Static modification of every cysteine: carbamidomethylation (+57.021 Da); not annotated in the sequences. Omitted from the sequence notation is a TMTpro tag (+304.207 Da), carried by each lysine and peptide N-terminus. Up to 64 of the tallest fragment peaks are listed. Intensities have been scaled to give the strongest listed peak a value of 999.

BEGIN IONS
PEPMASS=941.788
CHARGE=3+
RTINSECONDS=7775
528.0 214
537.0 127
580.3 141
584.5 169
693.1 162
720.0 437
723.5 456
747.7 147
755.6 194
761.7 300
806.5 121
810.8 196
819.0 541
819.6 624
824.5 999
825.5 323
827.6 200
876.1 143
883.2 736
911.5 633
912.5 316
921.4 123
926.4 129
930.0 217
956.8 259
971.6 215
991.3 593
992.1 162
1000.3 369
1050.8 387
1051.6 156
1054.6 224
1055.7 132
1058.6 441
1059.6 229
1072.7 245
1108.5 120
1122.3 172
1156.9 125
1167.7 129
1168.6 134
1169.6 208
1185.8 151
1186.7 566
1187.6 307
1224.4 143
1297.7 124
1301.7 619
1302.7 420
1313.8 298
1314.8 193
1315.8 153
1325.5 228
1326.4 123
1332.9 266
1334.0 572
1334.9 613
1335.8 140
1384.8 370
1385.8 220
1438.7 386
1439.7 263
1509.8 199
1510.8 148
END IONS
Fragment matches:
537.0,b7²⁺
580.3,y6
720.0,y13²⁺
723.5,b4
755.6,y14²⁺
761.7,b11²⁺
806.5,b5-H2O or y8-H2O
819.0,b12²⁺
819.6,y15²⁺
824.5,y8 or b5
876.1,y16²⁺
883.2,b13²⁺
911.5,y9
912.5,y9 iso1
926.4,y17²⁺
956.8,b14²⁺
971.6,b6
991.3,b15-H2O²⁺ or y18-H2O²⁺
1000.3,b15²⁺ or y18²⁺
1050.8,y19²⁺
1054.6,b7-H2O
1055.7,b7-H2O iso1
1058.6,y10
1059.6,y10 iso1
1072.7,b7
1108.5,y20²⁺
1122.3,b17²⁺
1156.9,b18-H2O²⁺
1167.7,b8-H2O
1168.6,y11-H2O or b8-NH3
1169.6,y11-NH3
1185.8,b8
1186.7,y11
1187.6,y11 iso1
1224.4,y22²⁺
1301.7,y12
1302.7,y12 iso1
1313.8,b9
1314.8,b9 iso1
1384.8,b10
1385.8,b10 iso1
1438.7,y13
1439.7,y13 iso1
1509.8,y14
1510.8,y14 iso1
First choice: AMTDTFTLQAHDQFSPFSSSSGR picked at isotope +1
Confidence in the match: 0.85
Next best: none in contention
Elemental formula: C116[13C]7H185N31[15N]2O41S | Share of listed intensity explained: 77% | Bond coverage: 13 of 22 | From protein: Methylcrotonoyl-CoA carboxylase subunit alpha, mitochondrial (MCCC1, Q96RQ3) | Protein positions: 521-543 | Measured neutral mass: 2822.342 Da (M+1 peak)

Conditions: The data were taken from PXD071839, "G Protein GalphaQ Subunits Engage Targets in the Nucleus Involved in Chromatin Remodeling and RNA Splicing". The sample was prepared from Homo sapiens. The sample: strain: HEK293A; material: cells; extract: streptavidin pulldown of biotinylated proteins; multiplexed conditions: Galphaq(Q209L)-TurboID, Galphaq(wild type)-TurboID, TurboID-CaaX control. enzyme=trypsin. Note that the data were acquired on Orbitrap Fusion with CID fragmentation. Fragment masses are of low resolution, good to about 0.5 m/z.